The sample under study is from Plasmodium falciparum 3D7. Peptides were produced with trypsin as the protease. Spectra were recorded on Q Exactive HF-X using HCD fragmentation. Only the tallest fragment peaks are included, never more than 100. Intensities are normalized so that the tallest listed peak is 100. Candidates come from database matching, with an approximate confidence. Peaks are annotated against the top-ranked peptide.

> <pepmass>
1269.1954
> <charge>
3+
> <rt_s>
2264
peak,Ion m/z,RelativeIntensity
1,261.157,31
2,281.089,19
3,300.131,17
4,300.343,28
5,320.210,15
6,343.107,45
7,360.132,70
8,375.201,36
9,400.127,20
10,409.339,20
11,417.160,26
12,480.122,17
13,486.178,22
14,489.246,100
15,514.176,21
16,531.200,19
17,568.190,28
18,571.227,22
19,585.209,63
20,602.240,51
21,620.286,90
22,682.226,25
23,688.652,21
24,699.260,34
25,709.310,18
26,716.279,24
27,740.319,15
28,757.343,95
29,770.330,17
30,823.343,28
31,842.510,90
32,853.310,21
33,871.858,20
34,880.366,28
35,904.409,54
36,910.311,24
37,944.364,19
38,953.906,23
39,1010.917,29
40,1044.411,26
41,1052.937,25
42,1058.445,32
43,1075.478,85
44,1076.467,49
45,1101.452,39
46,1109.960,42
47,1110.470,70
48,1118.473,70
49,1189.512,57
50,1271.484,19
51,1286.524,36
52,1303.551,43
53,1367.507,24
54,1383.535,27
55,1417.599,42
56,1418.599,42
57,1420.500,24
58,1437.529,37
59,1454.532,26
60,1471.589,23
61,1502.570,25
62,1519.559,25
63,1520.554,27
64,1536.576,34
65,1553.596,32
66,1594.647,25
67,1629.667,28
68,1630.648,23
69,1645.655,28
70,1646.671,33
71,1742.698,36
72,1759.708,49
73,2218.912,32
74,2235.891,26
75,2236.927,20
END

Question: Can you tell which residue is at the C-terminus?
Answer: That is lysine (K).

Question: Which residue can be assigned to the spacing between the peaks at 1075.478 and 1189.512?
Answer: Peak-to-peak difference 114.034; matches asparagine (N), residue mass 114.043.

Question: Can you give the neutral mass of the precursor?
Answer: 3804.564 Da, calculated as (m/z − 1.00728) × 3.

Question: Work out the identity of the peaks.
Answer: 261.16 = y2; 300.13 = internal NAN; 343.11 = b3-NH3; 360.13 = b3; 375.20 = y3; 400.13 = b4-NH3; 417.16 = b4; 489.25 = y4; 514.18 = b5-NH3; 531.20 = b5; 585.21 = b6-NH3; 602.24 = b6; 620.29 = y5; 699.26 = b7-NH3; 709.31 = y12^2+; 716.28 = b7; 740.32 = y6-NH3; 757.34 = y6; 823.34 = y14^2+; 871.86 = y15-NH3^2+; 880.37 = y15^2+; 904.41 = y7; 944.36 = b9; 953.91 = y16^2+; 1010.92 = y17^2+; 1052.94 = y18-NH3^2+; 1058.45 = y9-NH3; 1075.48 = y9; 1109.96 = y19-NH3^2+; 1110.47 = y19-NH3^2+ isotope; 1118.47 = y19^2+; 1189.51 = y10; 1286.52 = y11-NH3; 1303.55 = y11; 1383.54 = b13-NH3; 1417.60 = y12; 1418.60 = y12 isotope; 1454.53 = b14-NH3; 1471.59 = b14; 1553.60 = b15-NH3; 1629.67 = y29-NH3^2+; 1742.70 = y15-NH3; 1759.71 = y15; 2218.91 = y19-NH3; 2235.89 = y19

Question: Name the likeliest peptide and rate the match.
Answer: NNMGNANNNNNNNAVNTNFNNNNNNGNFHMNNNK
Conf.: 99%

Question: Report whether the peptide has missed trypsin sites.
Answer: None.

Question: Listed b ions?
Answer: b3, b4, b5, b6, b7, b9 and b14.

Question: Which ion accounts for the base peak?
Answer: What appears at m/z 489.246 is y4, namely the last 4 residues (NNNK), charge 1+.

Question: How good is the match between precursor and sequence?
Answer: Calc. m/z 1269.1939, error +1.2 ppm.